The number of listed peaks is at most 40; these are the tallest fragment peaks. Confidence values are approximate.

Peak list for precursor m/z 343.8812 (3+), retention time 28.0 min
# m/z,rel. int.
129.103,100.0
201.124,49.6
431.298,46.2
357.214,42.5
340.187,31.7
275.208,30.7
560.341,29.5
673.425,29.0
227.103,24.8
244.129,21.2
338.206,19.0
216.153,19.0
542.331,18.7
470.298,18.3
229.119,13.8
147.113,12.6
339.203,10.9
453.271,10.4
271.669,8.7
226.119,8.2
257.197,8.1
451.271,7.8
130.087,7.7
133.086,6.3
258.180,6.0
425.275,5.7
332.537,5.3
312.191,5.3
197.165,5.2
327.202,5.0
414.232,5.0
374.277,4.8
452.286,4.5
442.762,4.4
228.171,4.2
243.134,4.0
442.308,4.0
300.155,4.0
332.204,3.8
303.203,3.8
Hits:
* KDILEGVKK (99%)
Mods: none | Chemical formula: C46H84N12O14 | Calculated monoisotopic mass: 1028.6230 Da | Precursor mass error: -1.2 ppm | Bonds covered: 8 of 8 | Protein match: Mitochondrial mRNA pseudouridine synthase RPUSD3 (RPUSD3, Q6P087) | Residues: 210-218 | Taxon: Homo sapiens
Fragment matches:
mz,ion
129.103,y1-18
130.087,y1-17
147.113,y1
201.124,internal DI-28
216.153,y4(2+)
226.119,b2-18
227.103,b2-17
228.171,internal VK
229.119,internal DI
243.134,internal LE
244.129,b2
257.197,y2-18
258.180,y2-17
271.669,y5-18(2+)
275.208,y2
300.155,internal LEG
338.206,prec-17(3+)
339.203,b3-18
340.187,b3-17
357.214,b3
374.277,y3
414.232,internal EGVK
431.298,y4
442.762,y8-17(2+)
451.271,y8(2+)
452.286,b4-18
453.271,b4-17
470.298,b4
542.331,y5-18
560.341,y5
673.425,y6

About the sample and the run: The sample comes from Homo sapiens. Proteolysis was carried out with trypsin. Fragmentation | HCD.